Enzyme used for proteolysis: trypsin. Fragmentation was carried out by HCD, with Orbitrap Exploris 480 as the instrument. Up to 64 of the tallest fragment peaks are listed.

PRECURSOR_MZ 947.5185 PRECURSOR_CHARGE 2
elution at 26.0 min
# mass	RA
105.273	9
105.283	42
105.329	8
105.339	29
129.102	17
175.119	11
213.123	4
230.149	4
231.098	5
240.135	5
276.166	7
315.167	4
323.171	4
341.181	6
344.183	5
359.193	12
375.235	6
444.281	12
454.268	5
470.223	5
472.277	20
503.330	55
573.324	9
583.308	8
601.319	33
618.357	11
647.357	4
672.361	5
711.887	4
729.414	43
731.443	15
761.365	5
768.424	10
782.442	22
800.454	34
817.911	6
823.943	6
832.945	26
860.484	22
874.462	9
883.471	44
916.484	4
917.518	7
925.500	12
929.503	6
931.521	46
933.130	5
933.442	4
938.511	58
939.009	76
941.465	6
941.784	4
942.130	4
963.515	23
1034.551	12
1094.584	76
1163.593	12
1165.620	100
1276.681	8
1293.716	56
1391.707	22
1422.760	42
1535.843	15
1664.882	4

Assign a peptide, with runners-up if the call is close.
KTEIEKAYAELDKVTR - 0.99

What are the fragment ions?
ion	m/z
y1	175.119
b2-NH3	213.123
b2	230.149
internal TE	231.098
y2	276.166
b3-H2O	341.181
internal TEI	344.183
b3	359.193
y3	375.235
a4	444.281
b4-H2O	454.268
b4	472.277
y4	503.330
a5	573.324
y10++	583.308
b5	601.319
y5	618.357
y11++	647.357
y12++	711.887
b6	729.414
y6	731.443
y13++	768.424
b7-H2O	782.442
b7	800.454
y14-H2O++	823.943
y14++	832.945
y7	860.484
y15-H2O++	874.462
y15++	883.471
y8	931.521
p-H2O++	938.511
p-NH3++	939.009
b8	963.515
b9	1034.551
y9	1094.584
b10	1163.593
y10	1165.620
b11	1276.681
y11	1293.716
b12	1391.707
y12	1422.760
y13	1535.843
y14	1664.882

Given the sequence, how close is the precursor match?
By calculation the m/z is 947.5176, which means an error of +0.9 ppm.